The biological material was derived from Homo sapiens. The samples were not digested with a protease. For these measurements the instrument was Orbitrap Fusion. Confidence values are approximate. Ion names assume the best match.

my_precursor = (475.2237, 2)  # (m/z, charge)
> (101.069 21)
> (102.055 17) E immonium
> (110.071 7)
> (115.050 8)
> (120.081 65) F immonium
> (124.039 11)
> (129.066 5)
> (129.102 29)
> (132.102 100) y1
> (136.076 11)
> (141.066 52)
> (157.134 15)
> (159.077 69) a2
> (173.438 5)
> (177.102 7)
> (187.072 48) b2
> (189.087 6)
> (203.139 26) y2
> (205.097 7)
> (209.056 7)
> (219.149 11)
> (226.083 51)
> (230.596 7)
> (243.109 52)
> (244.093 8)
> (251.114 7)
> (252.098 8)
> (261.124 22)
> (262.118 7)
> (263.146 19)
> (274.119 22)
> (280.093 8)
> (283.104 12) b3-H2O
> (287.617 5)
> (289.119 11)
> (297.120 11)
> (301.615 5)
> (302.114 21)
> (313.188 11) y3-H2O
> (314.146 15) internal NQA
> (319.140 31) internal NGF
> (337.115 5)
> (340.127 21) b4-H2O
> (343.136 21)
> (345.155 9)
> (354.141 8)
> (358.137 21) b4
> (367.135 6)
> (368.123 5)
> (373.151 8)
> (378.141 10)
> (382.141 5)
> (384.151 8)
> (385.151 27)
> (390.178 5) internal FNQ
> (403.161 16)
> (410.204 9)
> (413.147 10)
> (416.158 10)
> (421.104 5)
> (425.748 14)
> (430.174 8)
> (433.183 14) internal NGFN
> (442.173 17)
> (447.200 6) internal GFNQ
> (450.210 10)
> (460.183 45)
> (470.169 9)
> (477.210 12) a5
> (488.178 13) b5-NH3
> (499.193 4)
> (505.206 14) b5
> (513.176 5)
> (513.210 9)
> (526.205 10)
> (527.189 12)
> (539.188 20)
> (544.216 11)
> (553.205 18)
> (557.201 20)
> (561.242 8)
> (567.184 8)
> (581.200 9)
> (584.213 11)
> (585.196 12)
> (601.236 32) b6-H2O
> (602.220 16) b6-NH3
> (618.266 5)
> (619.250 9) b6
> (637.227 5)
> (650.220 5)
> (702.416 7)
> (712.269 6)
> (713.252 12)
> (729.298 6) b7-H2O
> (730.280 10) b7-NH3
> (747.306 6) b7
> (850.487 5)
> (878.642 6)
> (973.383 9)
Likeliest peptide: GENGFNQAI (confidence 99%)
PTMs: none
Molecular formula: C40H60N12O15
Error: +2.9 ppm
Bond coverage: 6 of 8
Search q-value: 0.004
Measured neutral mass: 948.433 Da